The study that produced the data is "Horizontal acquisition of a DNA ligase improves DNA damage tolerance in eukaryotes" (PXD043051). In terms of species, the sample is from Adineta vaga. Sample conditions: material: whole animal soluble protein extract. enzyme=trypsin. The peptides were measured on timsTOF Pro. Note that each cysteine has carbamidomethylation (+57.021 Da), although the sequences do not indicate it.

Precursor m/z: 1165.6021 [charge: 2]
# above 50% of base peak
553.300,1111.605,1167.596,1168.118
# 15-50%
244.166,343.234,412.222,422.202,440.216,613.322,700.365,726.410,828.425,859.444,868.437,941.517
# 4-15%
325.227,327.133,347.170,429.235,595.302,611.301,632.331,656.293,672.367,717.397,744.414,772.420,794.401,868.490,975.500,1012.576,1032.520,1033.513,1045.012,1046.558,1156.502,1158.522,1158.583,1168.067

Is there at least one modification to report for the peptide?
The answer is yes: cyclisation to pyroglutamate on the N-terminus.

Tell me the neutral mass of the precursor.
The expression (m/z − 1.00728) × 2 evaluates to 2329.190 Da.

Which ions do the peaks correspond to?
y2 = 244.166 | y3 = 343.234 | y7 = 772.420 | y10 = 1111.605 | b3 = 327.133 | b4 = 440.216 | b5 = 553.300 | b6 = 700.365 | b7 = 828.425 | b8 = 941.517 | y3-H2O = 325.227 | y8-NH3 = 868.490 | b4-H2O = 422.202 | a4 = 412.222 | internal-PEISDN = 656.293

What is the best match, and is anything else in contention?
  (pyro)-QQSLLFQIDYPEISDNIVPK | 99%

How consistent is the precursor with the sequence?
By calculation the m/z is 1165.5994, which means an error of +2.3 ppm.